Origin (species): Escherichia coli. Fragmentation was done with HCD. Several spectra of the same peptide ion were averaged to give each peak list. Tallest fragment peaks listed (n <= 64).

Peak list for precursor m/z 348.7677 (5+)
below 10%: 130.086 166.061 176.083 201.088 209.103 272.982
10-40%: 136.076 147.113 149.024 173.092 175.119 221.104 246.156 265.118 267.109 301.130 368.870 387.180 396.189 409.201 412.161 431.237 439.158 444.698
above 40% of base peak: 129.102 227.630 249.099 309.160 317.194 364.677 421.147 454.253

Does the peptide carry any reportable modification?
No, nothing to report.

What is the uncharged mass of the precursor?
In daltons, 1738.802, from (m/z − 1.00728) × 5.

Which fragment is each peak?
y1 +R (175.12), y2 +A (246.16), y3 +A (317.19), y4 +H (454.25), y4 2+ (227.63), y5 2+ +Y (309.16), y7 2+ +AE (409.20), b2 +EH (267.11), b4 +GD (439.16), y6-H2O 2+ (364.68), b2-H2O (249.10), b4-H2O (421.15), b7-H2O 2+ (396.19), int. AE-CO (173.09), int. AE (201.09), int. HA (209.10), int. YH (301.13), Imm-Y (136.08)

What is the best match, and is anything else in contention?
EHGDLKENAEYHAAR (high)